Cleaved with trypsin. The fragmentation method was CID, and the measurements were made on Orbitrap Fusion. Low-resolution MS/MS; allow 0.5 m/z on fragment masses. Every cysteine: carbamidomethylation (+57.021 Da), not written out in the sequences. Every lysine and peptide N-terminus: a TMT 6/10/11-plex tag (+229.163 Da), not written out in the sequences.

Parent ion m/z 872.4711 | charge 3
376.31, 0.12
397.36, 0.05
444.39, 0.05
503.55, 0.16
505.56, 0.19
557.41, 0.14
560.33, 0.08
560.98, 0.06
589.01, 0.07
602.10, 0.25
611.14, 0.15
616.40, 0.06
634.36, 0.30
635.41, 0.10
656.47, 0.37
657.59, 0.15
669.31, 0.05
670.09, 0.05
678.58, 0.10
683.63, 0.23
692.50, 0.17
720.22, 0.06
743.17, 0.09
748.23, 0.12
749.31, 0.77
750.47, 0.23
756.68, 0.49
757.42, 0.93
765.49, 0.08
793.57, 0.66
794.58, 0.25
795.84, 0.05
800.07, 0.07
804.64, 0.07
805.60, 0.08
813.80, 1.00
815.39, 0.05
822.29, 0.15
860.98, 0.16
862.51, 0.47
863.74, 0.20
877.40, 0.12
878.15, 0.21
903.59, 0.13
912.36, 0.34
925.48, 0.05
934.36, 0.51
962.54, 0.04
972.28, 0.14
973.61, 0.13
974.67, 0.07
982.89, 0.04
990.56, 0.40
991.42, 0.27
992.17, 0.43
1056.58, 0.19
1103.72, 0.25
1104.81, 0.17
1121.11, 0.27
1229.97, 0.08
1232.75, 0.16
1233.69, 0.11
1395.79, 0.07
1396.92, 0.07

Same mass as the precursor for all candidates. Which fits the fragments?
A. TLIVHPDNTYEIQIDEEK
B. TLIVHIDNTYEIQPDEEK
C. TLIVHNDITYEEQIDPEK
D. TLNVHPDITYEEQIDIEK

Final answer: A, TLIVHPDNTYEIQIDEEK. b and y ions with a match: 25 for A, 13 for B, 9 for C and 19 for D.

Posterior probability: 0.99
Peaks accounted for:
376.31  y1
397.36  b5 2+
444.39  b2
503.55  b7 2+
557.41  b3
560.33  b8 2+
602.10  b9-H2O 2+
611.14  b9 2+
616.40  y3-H2O
634.36  y3
635.41  y3 isotope
656.47  b4
657.59  b4 isotope
683.63  b10-H2O 2+
692.50  b10 2+
749.31  y4 or y10 2+
756.68  b11 2+ or y17-H2O 3+
793.57  b5
794.58  b5 isotope
804.64  b12-H2O 2+
813.80  b12 2+
862.51  y5
877.40  b13 2+
912.36  y13 2+
934.36  b14 2+
973.61  y6-NH3
974.67  y6-NH3 isotope
990.56  y6
991.42  y6 isotope
1103.72  y7
1104.81  y7 isotope
1232.75  y8
1233.69  y8 isotope
1395.79  y9
1396.92  y9 isotope